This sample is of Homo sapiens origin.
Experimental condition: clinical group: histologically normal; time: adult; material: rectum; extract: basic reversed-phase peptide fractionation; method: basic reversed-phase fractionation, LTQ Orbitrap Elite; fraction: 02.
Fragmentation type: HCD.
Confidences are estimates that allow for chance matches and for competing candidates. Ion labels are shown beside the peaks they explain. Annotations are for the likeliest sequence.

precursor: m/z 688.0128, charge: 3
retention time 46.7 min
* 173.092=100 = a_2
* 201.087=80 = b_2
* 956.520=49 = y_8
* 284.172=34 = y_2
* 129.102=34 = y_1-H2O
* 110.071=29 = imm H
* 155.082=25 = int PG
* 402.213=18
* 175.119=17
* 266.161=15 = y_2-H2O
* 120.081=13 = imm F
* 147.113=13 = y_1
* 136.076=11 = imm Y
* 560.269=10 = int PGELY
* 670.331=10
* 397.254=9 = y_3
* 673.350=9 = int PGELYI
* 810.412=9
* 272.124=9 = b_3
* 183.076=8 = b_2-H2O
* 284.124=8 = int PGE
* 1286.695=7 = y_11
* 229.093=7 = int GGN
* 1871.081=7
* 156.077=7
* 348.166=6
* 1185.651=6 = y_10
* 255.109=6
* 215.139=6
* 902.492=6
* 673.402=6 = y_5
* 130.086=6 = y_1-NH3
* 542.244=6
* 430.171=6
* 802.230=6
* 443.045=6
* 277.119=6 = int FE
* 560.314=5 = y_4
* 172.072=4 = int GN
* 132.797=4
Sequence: AEAGGNFETTKPGELYIHK
How sure: high, 99%
Runners-up: -
Mods: none; Error: -0.1 ppm; Matched intensity: 81%; Measured neutral mass: 2061.017 Da; Order not shown by the fragments: A1-E2, G4-E8, T10-K11, P12-E14